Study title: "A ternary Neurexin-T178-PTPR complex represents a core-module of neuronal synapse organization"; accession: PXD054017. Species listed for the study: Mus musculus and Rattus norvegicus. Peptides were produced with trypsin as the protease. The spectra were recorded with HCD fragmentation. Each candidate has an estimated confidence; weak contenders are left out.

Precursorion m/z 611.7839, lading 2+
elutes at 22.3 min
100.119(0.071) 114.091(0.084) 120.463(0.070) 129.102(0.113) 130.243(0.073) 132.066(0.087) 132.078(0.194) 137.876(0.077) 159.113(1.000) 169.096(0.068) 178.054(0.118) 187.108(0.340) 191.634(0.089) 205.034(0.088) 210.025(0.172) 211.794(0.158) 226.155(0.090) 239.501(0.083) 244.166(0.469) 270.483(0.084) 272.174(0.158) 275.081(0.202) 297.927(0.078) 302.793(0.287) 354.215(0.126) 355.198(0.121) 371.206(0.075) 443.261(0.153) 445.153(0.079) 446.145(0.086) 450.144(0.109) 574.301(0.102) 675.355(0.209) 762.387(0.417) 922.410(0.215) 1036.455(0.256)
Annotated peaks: 244.166 -> y2, 443.261 -> y4, 574.301 -> y5, 675.355 -> y6, 762.387 -> y7, 922.410 -> y8, 1036.455 -> y9, 187.108 -> b2, 129.102 -> y1-H2O, 226.155 -> y2-H2O, 354.215 -> y3-H2O, 355.198 -> y3-NH3, 169.096 -> b2-H2O, 159.113 -> a2, 275.081 -> internal-NC[Carbamidomethyl]
Sequences that fit:
1. SVNC[Carbamidomethyl]STMAQPK (near certain, 99%)
Elemental formula: C48H83N15O18S2; Monoisotopic mass: 1221.5482 Da; Mass error: +4.1 ppm; Explained intensity: 63%; Bond coverage: 7 of 10; Measured neutral mass: 1221.553 Da